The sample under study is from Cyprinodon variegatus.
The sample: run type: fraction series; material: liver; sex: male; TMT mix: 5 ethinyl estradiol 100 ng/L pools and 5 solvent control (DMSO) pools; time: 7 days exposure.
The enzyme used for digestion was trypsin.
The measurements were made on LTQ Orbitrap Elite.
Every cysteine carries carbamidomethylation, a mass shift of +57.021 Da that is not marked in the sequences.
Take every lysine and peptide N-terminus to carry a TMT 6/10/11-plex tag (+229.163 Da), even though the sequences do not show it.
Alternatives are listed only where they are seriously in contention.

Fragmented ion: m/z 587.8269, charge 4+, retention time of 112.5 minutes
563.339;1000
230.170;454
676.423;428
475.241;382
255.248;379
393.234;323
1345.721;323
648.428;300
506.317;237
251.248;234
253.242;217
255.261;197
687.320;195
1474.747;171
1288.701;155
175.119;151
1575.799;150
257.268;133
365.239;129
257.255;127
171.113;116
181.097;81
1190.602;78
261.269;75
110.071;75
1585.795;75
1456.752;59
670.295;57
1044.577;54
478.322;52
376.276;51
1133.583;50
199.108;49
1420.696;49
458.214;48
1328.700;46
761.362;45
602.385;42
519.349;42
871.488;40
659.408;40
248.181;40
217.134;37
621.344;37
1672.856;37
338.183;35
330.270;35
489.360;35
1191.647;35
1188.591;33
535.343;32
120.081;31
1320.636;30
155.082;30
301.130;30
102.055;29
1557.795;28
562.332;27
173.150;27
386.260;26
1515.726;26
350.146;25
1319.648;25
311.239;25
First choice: YLGLPTEGPFKPDHYR [confident]
Modified residues: only the fixed ones | Chemical formula: C105[13C]8H168N24[15N]2O28 | Theoretical neutral mass: 2347.2730 Da | Matched intensity: 69% | Backbone bonds with an ion: 13 of 15 | Species: Cyprinodon variegatus | Residues the ladder does not order: T6-E7, P12-D13
Peak labels:
102.055	imm E
110.071	imm H
120.081	imm F
155.082	internal GP
171.113	internal LG
175.119	y1+
181.097	internal PT-H2O
199.108	internal PT
230.170	whole tag
301.130	internal HY
338.183	y2+
350.146	internal PDH
365.239	a1+
393.234	b1+
458.214	y3-NH3+
475.241	y3+
478.322	a2+
506.317	b2+
535.343	a3+
563.339	b3+
602.385	internal PFK
648.428	a4+
659.408	internal GPFK
670.295	y5-NH3+
676.423	b4+
687.320	y5+
1044.577	y6+
1191.647	y7+
1288.701	y8+
1328.700	y9-NH3+
1345.721	y9+
1456.752	y10-H2O+
1557.795	y11-H2O+
1575.799	y11+
1672.856	y12+